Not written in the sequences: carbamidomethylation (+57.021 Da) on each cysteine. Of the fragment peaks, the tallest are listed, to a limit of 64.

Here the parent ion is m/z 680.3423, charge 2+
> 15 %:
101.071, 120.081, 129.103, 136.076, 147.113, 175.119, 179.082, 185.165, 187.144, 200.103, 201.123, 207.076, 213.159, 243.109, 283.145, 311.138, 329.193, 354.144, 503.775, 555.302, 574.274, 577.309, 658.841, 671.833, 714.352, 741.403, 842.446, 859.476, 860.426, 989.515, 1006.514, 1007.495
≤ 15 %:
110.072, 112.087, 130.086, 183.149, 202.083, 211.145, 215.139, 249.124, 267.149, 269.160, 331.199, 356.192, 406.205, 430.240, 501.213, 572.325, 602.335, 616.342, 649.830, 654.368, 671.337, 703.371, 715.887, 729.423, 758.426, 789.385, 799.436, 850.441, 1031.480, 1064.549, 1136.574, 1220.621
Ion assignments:
175.119 → y1 +R
329.193 → y3 +PG
572.325 → y5 +SR
758.426 → y7 +SV
859.476 → y8 +T
430.240 → y8++
503.775 → y9++ +F
577.309 → y10++ +F
207.076 → b1 +(carb)-Y
354.144 → b2 +F
501.213 → b3 +F
555.302 → y5-NH3
654.368 → y6-NH3
741.403 → y7-NH3
842.446 → y8-NH3
989.515 → y9-NH3
1136.574 → y10-NH3
179.082 → a1
671.337 → prec-H2O++
671.833 → prec-NH3++
249.124 → internal FT
112.087 → R-NH3 immonium
120.081 → F immonium
136.076 → Y immonium
Likeliest peptide: (carb)-YFFTSVSRPGR, very strong, 99%
PTMs: carbamylation on the N-terminus
Calculated monoisotopic mass: 1358.6731 Da
Precursor mass error: -2.3 ppm
Matched intensity: 52%
Bond coverage: 7 of 10
Species: Homo sapiens
Neutral mass: 1358.670 Da
Residues the ladder does not order: S5-V6, S7-R8, P9-G10

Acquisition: Organism of origin: Homo sapiens. The protease used was trypsin. Fragmented using HCD.